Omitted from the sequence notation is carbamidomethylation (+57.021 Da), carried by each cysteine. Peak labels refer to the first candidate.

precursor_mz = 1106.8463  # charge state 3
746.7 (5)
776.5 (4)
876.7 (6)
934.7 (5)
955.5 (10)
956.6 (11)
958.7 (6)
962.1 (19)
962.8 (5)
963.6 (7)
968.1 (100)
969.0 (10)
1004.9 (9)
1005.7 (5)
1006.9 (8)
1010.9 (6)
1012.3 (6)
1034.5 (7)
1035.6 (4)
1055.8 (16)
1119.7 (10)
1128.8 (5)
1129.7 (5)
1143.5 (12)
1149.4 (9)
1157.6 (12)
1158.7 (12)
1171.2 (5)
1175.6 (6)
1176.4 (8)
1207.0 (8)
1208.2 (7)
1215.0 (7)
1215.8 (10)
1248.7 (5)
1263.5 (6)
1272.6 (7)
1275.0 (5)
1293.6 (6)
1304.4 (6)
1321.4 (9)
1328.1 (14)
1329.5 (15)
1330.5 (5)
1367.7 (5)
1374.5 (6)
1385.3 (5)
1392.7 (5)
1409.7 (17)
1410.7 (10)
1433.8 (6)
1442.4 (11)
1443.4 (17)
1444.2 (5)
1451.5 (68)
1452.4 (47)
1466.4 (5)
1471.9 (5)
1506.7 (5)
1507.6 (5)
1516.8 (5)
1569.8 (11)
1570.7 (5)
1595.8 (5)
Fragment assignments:
955.5: b15 2+
1034.5: y9
1035.6: y9 M+1
1143.5: b18 2+
1149.4: y10 or y19-NH3 2+
1157.6: y19 2+
1207.0: b19 2+
1215.0: y20 2+
1328.1: b21 2+
1329.5: y22 2+
1367.7: b11-H2O
1392.7: y12-NH3
1409.7: y12
1410.7: y12 M+1
1442.4: y24-H2O 2+
1451.5: y24 2+
1569.8: y13
1570.7: y13 M+1
Shortlist:
#1 [Formyl]-FLEPFDIDDHQQVHCPYDQLQIYANGK 0.30
#2 something unlisted 0.70

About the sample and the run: Organism(s): Homo sapiens. Experimental condition: material: blood plasma, immunodepleted of 14 abundant proteins. Enzyme: trypsin. The instrument in this experiment was LTQ Orbitrap Elite; ions were fragmented by CID. Fragment masses are of low resolution, good to about 0.5 m/z.